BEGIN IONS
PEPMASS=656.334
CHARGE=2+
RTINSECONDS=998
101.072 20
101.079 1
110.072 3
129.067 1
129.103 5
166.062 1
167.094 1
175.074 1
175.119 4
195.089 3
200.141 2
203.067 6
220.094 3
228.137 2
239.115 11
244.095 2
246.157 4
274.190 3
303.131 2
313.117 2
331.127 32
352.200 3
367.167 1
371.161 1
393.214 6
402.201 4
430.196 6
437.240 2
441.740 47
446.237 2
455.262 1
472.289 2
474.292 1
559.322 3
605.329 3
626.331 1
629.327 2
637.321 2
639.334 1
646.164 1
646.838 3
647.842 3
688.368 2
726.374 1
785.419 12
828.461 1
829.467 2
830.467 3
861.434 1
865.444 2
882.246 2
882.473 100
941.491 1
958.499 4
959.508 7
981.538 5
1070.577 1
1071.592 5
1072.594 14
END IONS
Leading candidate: SDQVPPEIAEAR (prob. 0.99)
Elemental formula: C55H90N16O21
Calculated mass: 1310.6466 Da
Matched intensity: 72%
Protein: Ribosomal protein uS12 methylthiotransferase RimO (rimO, A0A8S0X6G2)
Neutral mass: 1310.653 Da
Assignments:
- Imm-Q, 101.072
- a(2), 175.074
- y(1), 175.119
- internal QV-CO, 200.141
- b(2), 203.067
- internal QV, 228.137
- internal DQ, 244.095
- y(2), 246.157
- a(3), 303.131
- b(3)-H2O, 313.117
- b(3), 331.127
- y(7) 2+, 393.214
- a(4), 402.201
- b(4), 430.196
- internal PPEI, 437.240
- y(8) 2+, 441.740
- y(4), 446.237
- y(5), 559.322
- internal PPEIAE, 637.321
- y(6), 688.368
- y(7), 785.419
- y(8)-NH3, 865.444
- y(8), 882.473
- y(9), 981.538

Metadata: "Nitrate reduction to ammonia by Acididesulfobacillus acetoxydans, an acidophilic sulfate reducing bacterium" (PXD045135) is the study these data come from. The sample was sourced from Acididesulfobacillus acetoxydans. Sample details: strain: DSM 29876; material: cells; medium: anoxic basal medium with glycerol and yeast extract; time: mid-exponential phase; treatment: nitrate as electron acceptor (20 mM nitrate). Digestion: trypsin. Spectra were recorded on Orbitrap Exploris 480 using HCD fragmentation.